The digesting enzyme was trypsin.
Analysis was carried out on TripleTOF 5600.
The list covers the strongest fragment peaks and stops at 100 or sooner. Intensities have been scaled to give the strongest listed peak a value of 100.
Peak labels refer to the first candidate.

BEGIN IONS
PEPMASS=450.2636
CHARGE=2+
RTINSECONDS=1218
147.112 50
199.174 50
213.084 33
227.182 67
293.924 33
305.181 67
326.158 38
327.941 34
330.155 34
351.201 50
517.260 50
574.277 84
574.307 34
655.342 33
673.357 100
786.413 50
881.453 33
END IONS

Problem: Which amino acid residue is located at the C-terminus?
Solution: It is lysine (K).

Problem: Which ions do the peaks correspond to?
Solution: 147.112 y1+; 305.181 y3+; 517.260 y5+; 574.277 y6+; 673.357 y7+; 655.342 y7-H2O+

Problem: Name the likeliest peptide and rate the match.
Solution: {"ILVGPDASK": "99%"}

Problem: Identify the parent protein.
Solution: Cell division protein DedD (dedD, P09549, Escherichia coli), residues 186 to 194.